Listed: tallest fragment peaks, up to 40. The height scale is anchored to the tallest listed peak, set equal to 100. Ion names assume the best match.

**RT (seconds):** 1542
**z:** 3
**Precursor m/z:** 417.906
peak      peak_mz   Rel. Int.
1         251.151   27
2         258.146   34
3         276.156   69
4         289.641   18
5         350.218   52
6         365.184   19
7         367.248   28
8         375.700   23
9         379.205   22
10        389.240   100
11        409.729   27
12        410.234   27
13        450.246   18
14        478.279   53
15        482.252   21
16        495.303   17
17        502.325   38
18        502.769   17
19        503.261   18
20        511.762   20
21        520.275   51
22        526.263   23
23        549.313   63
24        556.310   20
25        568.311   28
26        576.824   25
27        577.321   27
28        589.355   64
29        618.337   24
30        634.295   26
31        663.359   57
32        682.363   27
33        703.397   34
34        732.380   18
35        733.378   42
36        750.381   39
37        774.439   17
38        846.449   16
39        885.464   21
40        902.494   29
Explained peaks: y2 = 276.156, y3 = 389.240, y4 = 502.325, y5 = 589.355, y6 = 703.397, y7 = 774.439, y8 = 902.494, y9^2+ = 520.275, y10^2+ = 576.824, b3 = 350.218, b4 = 478.279, b5 = 549.313, b6 = 663.359, b7 = 750.381, b7^2+ = 375.700, y2-18 = 258.146, y7-17^2+ = 379.205, y8-17 = 885.464, y9-17^2+ = 511.762, y10-17^2+ = 568.311, b7-18 = 732.380, b8-17 = 846.449, internal IH = 251.151, internal IHQA = 450.246, y10^2+ isotope = 577.321
Best candidate: VIHQANSLIEK
Certainty: 0.99
Calculated mass: 1250.6983 Da | Intensity explained: 73% | Backbone bonds with an ion: 9 of 10 | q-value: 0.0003

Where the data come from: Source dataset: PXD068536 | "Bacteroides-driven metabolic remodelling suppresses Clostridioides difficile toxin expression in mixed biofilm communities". This sample is of Phocaeicola dorei CL02T00C15 origin. Recorded for this sample: strain: CL02T00C15; medium: SAB+ broth. Protein digestion was performed with trypsin. Spectrometer: timsTOF Pro.